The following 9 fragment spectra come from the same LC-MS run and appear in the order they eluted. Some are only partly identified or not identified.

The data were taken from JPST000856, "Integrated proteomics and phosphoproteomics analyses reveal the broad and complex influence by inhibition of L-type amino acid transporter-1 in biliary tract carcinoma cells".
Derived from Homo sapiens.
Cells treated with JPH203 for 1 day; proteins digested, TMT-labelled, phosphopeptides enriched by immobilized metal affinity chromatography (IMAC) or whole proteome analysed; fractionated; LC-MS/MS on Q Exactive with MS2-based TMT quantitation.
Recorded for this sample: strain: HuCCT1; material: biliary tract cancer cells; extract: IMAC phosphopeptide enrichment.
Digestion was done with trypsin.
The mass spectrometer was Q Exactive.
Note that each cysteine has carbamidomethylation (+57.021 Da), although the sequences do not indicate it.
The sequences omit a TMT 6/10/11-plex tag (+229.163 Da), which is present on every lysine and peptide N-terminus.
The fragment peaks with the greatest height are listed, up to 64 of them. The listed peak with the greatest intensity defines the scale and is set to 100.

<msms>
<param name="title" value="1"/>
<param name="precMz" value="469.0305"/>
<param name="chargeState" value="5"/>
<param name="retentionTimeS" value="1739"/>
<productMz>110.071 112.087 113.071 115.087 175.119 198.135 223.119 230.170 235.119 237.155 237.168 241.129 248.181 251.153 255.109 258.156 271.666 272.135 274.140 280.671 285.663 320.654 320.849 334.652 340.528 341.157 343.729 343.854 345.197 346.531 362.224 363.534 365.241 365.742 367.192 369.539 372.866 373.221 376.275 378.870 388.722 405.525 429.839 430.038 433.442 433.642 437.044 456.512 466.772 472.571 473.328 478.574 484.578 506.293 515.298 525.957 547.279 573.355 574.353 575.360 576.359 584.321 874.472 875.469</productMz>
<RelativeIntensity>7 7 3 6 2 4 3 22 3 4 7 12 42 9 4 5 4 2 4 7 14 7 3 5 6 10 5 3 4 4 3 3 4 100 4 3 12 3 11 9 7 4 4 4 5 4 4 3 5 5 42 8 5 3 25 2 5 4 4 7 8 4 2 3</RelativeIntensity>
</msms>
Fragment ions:
imm H	110.071
imm R-NH3	112.087
tag ion	230.170
PH internal	235.119
y2++	237.168
b2++	251.153
TR internal	258.156
b3-H3PO4++	285.663
b3++	334.652
b1+	345.197
y4++	365.742
y1+	376.275
y6++	466.772
y2+	473.328
y7-H2O++	506.293
y7++	515.298
Best candidate: DRS(+79.97)PHRSS(+79.97)PSDTRPK (likely, 80%); or DRS(+79.97)PHRS(+79.97)SPSDTRPK (long shot, 15%)
Too few site-determining ions to place the modification firmly.
From protein: PHD finger protein 6 (PHF6, Q8IWS0)

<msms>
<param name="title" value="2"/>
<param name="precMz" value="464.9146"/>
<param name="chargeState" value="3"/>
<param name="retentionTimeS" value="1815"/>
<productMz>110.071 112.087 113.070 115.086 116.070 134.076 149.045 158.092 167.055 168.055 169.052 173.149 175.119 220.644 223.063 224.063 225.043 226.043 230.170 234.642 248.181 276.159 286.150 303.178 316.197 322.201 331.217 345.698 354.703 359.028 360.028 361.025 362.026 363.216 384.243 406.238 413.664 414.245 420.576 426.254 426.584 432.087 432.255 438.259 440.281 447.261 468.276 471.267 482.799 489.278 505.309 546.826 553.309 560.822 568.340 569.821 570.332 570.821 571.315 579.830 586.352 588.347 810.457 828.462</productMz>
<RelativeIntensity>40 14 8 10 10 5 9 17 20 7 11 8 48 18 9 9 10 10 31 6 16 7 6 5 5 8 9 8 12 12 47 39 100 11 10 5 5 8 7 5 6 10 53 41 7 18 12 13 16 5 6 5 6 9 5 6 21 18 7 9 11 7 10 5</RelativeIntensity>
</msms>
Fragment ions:
imm H	110.071
imm R-NH3	112.087
y1-NH3+	158.092
y1+	175.119
tag ion	230.170
b2++	234.642
b3-H2O++	276.159
y2-NH3+	286.150
y2+	303.178
b1+	331.217
b4-NH3++	354.703
b4++	363.216
y7-H3PO4++	414.245
parent-H3PO4+++	432.255
a2+	440.281
b6-H3PO4++	447.261
b2+	468.276
y4-H3PO4+	471.267
b8-H3PO4++	560.822
y5-H3PO4+	570.332
Best candidate: THTRVS(+79.97)VQR (toss-up, 50%); or THT(+79.97)RVSVQR (toss-up, 45%)
Too few site-determining ions to place the modification firmly.
From protein: Small ribosomal subunit protein uS5 (RPS2, P15880)

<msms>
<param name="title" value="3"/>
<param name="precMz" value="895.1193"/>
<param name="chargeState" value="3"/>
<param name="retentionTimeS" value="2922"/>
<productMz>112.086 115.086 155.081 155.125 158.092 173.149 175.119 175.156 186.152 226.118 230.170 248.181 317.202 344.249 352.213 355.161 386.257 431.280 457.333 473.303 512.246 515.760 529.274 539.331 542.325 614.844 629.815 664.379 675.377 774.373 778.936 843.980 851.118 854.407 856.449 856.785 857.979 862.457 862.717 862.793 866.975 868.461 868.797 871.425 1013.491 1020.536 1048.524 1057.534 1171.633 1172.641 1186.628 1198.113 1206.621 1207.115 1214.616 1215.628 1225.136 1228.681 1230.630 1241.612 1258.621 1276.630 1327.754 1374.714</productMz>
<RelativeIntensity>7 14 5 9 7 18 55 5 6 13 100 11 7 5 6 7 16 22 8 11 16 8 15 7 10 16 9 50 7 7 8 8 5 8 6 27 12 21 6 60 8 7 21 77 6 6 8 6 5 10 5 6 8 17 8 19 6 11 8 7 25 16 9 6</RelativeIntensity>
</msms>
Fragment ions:
imm R-NH3	112.086
y1-NH3+	158.092
y1+	175.119
tag ion	230.170
b1+	317.202
PQE internal	355.161
b2+	473.303
y4-NH3+	512.246
b8-H3PO4++	515.760
y4+	529.274
b3-H3PO4+	542.325
y9++	614.844
b10-H3PO4++	629.815
y10++	664.379
y7+	774.373
y8-NH3+	854.407
b12-H3PO4++	857.979
parent-H3PO4+++	862.457
parent-H3PO4+++ isotope	862.793
y8+	871.425
y9+	1228.681
b10-H3PO4+	1258.621
y10+	1327.754
Best candidate: SRS(+79.97)GSSQELDVKPSASPQER (toss-up, 60%); or SRSGS(+79.97)SQELDVKPSASPQER (long shot, 20%); or SRSGSS(+79.97)QELDVKPSASPQER (long shot, 15%)
Too few site-determining ions to place the modification firmly.
From protein: Serine/arginine repetitive matrix protein 2 (SRRM2, Q9UQ35)

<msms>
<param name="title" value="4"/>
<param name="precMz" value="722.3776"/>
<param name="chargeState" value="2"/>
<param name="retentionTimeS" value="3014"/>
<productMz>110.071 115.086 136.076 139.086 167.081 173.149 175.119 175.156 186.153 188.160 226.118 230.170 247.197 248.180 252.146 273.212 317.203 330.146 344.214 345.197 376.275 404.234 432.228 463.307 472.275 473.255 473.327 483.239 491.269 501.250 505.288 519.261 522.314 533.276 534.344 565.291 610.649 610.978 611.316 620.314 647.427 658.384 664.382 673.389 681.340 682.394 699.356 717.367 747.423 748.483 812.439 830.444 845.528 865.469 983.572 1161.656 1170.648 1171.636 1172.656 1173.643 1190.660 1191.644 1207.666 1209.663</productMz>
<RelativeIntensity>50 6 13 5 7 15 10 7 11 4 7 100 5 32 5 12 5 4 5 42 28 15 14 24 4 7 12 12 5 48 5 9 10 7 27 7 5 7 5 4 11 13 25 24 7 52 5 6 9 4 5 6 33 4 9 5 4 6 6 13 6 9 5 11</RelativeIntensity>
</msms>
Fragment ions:
tag ion	230.170
a1+	317.203
b1+	345.197
y1+	376.275
a2+	404.234
b2+	432.228
y2+	463.307
b3-H3PO4+	501.250
y3+	534.344
y4+	647.427
parent-H3PO4++	673.389
b5-H3PO4+	699.356
y5+	748.483
b6-H3PO4+	812.439
y6+	845.528
Best candidate: DSS(+79.97)PTLASK (near certain, 98%)
Modified residues: phosphorylation on S3
Molecular formula: C53[13C]8H105N12[15N]2O23P
Calculated mass: 1442.7424 Da
From protein: Signal-induced proliferation-associated 1-like protein 1 (SIPA1L1, O43166)

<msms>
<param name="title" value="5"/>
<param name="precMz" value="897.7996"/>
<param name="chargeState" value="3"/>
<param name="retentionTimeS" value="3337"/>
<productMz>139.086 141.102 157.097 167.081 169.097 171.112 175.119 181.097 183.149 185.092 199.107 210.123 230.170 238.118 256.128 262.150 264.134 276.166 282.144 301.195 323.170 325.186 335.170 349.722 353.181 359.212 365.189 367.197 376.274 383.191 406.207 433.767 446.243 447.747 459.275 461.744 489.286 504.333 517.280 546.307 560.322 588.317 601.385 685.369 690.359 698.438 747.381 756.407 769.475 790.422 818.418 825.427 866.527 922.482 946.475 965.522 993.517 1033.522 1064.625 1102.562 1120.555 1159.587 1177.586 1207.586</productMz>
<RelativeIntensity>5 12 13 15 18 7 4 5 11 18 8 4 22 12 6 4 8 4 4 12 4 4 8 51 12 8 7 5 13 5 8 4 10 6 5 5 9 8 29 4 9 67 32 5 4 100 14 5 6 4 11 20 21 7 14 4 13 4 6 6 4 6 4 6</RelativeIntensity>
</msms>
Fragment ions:
AP-CO internal	141.102
PS-CO internal	157.097
PS-H2O internal	167.081
AP internal	169.097
PT-CO internal	171.112
PT-H2O internal	181.097
PS internal	185.092
PT internal	199.107
tag ion	230.170
APS-H2O internal	238.118
APS internal	256.128
PSP-H2O internal	264.134
PSP internal	282.144
y3++	301.195
PPQ internal	323.170
y4++	349.722
PAPS internal	353.181
b1+	359.212
PTPA internal	367.197
y1+	376.274
PSPT internal	383.191
y6++	433.767
b2+	446.243
a3+	489.286
y2+	504.333
b3+	517.280
a4+	560.322
b4+	588.317
y3+	601.385
b5+	685.369
y4+	698.438
b6+	756.407
y5+	769.475
b7-H3PO4+	825.427
y6+	866.527
b8-H3PO4+	922.482
b9-H3PO4+	993.517
y8+	1064.625
Best candidate: ESAAPAS(+79.97)PAPSPAPSPTPAPPQK (near certain, 98%)
Modified residues: phosphorylation on S7
Molecular formula: C111[13C]8H190N27[15N]2O39P
Calculated mass: 2690.3722 Da
From protein: MAP7 domain-containing protein 1 (MAP7D1, Q3KQU3)

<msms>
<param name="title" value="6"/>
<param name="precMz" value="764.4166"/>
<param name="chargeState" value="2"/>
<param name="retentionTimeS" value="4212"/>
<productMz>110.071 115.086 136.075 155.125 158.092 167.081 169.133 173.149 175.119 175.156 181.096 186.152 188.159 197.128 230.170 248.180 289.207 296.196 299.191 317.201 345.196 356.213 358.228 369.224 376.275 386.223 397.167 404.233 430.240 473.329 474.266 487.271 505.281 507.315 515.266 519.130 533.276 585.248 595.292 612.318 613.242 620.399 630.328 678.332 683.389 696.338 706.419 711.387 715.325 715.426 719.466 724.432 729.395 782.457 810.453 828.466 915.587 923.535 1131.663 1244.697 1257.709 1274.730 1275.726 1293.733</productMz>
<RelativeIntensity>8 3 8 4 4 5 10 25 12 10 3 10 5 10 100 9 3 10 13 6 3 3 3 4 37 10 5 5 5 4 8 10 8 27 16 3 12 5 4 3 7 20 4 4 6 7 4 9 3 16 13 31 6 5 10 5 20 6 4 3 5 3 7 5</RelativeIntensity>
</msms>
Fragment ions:
tag ion	230.170
PVV internal	296.196
y1+	376.275
b2-H3PO4+	386.223
b1+	397.167
y2+	507.315
b3-H3PO4+	515.266
a3+	585.248
b4-H3PO4+	612.318
b3+	613.242
y3+	620.399
b5-H3PO4+	711.387
parent-H3PO4++	715.426
y4+	719.466
b6-H3PO4+	810.453
y6+	915.587
b7-H3PO4+	923.535
y8+	1131.663
Best candidate: S(+79.97)SEPVVIMK (very likely, 95%)
Modified residues: phosphorylation on S1
Molecular formula: C59[13C]8H117N12[15N]2O21PS
Calculated mass: 1526.8185 Da
From protein: Proliferation marker protein Ki-67 (MKI67, P46013)

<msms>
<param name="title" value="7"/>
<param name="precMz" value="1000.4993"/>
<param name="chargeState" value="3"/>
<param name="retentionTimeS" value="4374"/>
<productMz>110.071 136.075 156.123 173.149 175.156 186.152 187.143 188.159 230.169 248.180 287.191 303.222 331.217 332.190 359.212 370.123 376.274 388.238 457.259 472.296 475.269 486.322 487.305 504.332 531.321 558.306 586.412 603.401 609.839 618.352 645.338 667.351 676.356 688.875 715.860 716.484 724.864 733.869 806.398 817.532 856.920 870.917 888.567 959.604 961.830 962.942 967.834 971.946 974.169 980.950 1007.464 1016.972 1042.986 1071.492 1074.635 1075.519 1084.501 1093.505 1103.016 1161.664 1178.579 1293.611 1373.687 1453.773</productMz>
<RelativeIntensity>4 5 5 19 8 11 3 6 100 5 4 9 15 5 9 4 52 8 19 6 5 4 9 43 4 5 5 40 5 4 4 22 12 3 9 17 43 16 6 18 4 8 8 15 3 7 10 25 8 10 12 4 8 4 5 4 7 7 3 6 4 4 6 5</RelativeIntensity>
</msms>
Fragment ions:
imm Y	136.075
tag ion	230.169
a1+	303.222
b1+	331.217
y1+	376.274
b2+	388.238
b3-H2O+	457.259
b3+	475.269
y2-H2O+	486.322
y2-NH3+	487.305
y2+	504.332
b4-H3PO4+	558.306
y3+	603.401
b8-H3PO4++	609.839
b5-H3PO4+	645.338
b9-H3PO4++	667.351
y4+	716.484
b10-H3PO4++	724.864
b11-H3PO4++	806.398
y5+	817.532
b12-H3PO4++	870.917
y6+	888.567
y7+	959.604
parent-H3PO4+++	967.834
b14-H3PO4++	971.946
b15-H3PO4++	1007.464
b16-H3PO4++	1042.986
y8+	1074.635
b17-H3PO4++	1093.505
y9+	1161.664
y11+	1453.773
Best candidate: TGST(+79.97)SSKEDDYESDAATIVQK (toss-up, 45%); or TGSTS(+79.97)SKEDDYESDAATIVQK (long shot, 25%); or TGS(+79.97)TSSKEDDYESDAATIVQK (long shot, 15%); or TGSTSS(+79.97)KEDDYESDAATIVQK (long shot, 10%)
Too few site-determining ions to place the modification firmly.
From protein: E3 ubiquitin-protein ligase UBR4 (UBR4, Q5T4S7)

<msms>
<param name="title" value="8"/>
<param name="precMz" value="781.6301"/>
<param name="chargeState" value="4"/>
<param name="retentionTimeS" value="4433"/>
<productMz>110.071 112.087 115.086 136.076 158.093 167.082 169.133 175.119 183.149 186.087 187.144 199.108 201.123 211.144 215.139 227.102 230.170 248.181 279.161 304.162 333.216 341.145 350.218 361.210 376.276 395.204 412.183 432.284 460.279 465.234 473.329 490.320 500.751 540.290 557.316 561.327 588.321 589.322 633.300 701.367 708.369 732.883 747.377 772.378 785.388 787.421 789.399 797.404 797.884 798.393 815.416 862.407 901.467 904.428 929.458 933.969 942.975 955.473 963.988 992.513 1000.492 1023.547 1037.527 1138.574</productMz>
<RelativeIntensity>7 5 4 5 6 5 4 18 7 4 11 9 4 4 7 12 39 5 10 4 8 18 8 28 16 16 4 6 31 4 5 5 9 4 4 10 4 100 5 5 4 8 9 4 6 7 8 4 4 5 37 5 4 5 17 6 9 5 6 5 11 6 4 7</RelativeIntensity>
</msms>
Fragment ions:
imm R-NH3	112.087
imm Y	136.076
y1-NH3+	158.093
y1+	175.119
PL-CO internal	183.149
NA internal	186.087
TI-CO internal	187.144
TP internal	199.108
VT internal	201.123
PL internal	211.144
TI internal	215.139
EP internal	227.102
tag ion	230.170
y4++	279.161
y2+	304.162
a1+	333.216
PEN internal	341.145
b1+	361.210
y6-H3PO4++	395.204
PENA internal	412.183
a2+	432.284
b2+	460.279
y4-NH3+	540.290
y4+	557.316
a3+	561.327
b3+	589.322
PLRPED internal	708.369
a5+	787.421
y6-H3PO4+	789.399
b5-H2O+	797.404
b5+	815.416
a6+	901.467
y7-H3PO4+	904.428
b6+	929.458
y16-H3PO4++	963.988
b7+	1000.492
Best candidate: MVEPENAVTITPLRPEDDYS(+79.97)PRER (near certain, 99%)
Modified residues: phosphorylation on S20
Molecular formula: C128[13C]4H213N35[15N]O47PS
Calculated mass: 3122.4947 Da
From protein: Protein scribble homolog (SCRIB, Q14160)

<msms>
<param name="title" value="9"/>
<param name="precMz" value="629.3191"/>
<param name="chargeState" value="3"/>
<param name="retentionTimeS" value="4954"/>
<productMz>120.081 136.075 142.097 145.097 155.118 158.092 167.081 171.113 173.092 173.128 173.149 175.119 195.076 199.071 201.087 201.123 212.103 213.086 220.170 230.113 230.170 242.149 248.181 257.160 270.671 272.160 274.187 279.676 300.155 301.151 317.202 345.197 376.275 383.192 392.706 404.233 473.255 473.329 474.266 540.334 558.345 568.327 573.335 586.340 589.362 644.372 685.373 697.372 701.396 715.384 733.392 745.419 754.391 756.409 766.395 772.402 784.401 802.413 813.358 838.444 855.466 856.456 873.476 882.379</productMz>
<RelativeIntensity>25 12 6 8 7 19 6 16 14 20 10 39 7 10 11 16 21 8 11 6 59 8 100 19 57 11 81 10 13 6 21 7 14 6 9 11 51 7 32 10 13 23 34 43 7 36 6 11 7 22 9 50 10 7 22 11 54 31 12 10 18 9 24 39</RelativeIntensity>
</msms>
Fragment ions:
TA-CO internal	145.097
y1-NH3+	158.092
AV internal	171.113
TA internal	173.092
SL-CO internal	173.128
y1+	175.119
AE internal	201.087
SL internal	201.123
QT-H2O internal	212.103
QT internal	230.113
tag ion	230.170
LQ internal	242.149
y2-NH3+	257.160
TAV internal	272.160
y2+	274.187
VAE internal	300.155
QTA internal	301.151
b1+	317.202
b2+	404.233
b3-H3PO4+	473.255
y4+	474.266
y5+	573.335
b4-H3PO4+	586.340
y6+	644.372
b5-H3PO4+	715.384
y7+	745.419
b6-H3PO4+	802.413
b5+	813.358
y8-H2O+	855.466
y8-NH3+	856.456
y8+	873.476
b6-H2O+	882.379
Best candidate: SSS(+79.97)LESLQTAVAEVR (very likely, 95%)
Modified residues: phosphorylation on S3
Molecular formula: C73[13C]4H134N20[15N]O31P
Calculated mass: 1884.9397 Da
From protein: Partitioning defective 3 homolog B (PARD3B, Q8TEW8)